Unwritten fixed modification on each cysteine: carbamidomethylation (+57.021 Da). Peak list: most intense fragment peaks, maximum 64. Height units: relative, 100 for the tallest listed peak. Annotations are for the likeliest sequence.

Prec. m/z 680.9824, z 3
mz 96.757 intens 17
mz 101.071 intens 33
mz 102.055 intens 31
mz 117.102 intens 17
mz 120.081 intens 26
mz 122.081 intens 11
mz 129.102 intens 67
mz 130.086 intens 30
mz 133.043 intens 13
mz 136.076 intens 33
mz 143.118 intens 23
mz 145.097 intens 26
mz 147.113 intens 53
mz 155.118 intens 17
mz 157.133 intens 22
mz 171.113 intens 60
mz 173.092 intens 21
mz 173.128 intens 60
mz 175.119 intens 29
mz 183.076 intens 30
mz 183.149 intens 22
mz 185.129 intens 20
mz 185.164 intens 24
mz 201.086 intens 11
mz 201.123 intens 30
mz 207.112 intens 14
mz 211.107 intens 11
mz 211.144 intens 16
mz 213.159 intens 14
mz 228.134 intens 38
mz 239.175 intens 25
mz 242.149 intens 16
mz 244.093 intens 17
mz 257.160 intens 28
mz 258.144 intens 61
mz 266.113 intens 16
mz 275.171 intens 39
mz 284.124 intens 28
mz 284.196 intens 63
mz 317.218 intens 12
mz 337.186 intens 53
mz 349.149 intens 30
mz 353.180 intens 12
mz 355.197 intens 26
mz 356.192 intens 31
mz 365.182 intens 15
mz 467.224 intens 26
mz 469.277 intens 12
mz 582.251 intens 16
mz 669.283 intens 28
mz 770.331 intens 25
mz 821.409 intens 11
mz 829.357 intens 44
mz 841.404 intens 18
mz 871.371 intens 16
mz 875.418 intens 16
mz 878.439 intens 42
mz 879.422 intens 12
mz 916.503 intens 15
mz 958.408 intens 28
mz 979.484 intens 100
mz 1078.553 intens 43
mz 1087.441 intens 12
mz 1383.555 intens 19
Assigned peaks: y1 at 175.12 | y3 at 467.22 | y4 at 582.25 | y5 at 669.28 | y6 at 770.33 | y7 at 871.37 | y8 at 958.41 | b2 at 228.13 | b3 at 356.19 | b4 at 469.28 | b7 at 841.40 | b2-NH3 at 211.11 | imm(Q) at 101.07 | imm(E) at 102.06 | imm(Y) at 136.08
Likeliest peptide: VQQLQEDIESTTSDYER
Reliability: very high, 99%
Next best: none close
Modifications: none
Elemental formula: C84H133N23O36
Calculated mass: 2039.9284 Da
Share of listed intensity explained: 21%

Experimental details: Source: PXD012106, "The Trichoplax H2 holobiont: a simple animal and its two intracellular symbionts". Organism(s): Trichoplax sp. H2. Sample details: material: whole animals. Proteolytic enzyme: trypsin. Run on Q Exactive, fragmented with HCD.